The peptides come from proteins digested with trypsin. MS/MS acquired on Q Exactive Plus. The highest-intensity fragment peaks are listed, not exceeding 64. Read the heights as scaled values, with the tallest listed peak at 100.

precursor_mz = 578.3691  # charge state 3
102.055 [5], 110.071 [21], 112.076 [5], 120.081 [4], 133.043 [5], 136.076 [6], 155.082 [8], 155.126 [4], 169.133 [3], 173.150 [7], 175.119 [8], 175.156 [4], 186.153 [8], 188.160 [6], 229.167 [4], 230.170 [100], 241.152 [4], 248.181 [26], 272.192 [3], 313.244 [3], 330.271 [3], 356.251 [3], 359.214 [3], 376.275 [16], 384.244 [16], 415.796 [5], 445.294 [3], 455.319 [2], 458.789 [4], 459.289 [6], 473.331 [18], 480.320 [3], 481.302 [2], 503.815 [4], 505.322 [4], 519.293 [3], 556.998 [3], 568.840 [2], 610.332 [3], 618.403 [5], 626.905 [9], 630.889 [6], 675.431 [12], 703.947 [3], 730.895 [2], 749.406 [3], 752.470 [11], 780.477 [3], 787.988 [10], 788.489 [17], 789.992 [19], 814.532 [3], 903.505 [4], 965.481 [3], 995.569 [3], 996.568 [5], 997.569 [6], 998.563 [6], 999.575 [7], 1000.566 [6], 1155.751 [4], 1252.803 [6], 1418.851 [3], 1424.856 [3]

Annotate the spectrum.
cleaved tag (230.170) | y2+ (473.331) | b2+ (384.244) | y1+ (376.275) | y8++ (675.431) | y7++ (626.905) | y7+ (1252.803) | b8++ (630.889) | y3++ (415.796) | immonium E (102.055) | b7+ (903.505) | y6+ (1155.751) | y4++ (480.320) | a2+ (356.251) | y9++ (703.947) | int PPVEK[TMT6plex] (780.477) | y2-H2O+ (455.319) | b3+ (481.302)

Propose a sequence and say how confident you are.
- [TMT6plex]-PGPPPVEK[TMT6plex]PK[TMT6plex] (prob. 99%)

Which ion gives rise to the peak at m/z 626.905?
Peak at m/z 626.905, assigned y7++: the last 7 residues (PPVEKPK), charge 2+.

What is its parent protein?
Procollagen C-endopeptidase enhancer (PCOLCE, A0A8C0YXT5), residues 324 to 333.

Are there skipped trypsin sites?
No site was missed.

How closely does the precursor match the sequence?
Theoretical m/z = 578.3691, thus error = -0.1 ppm.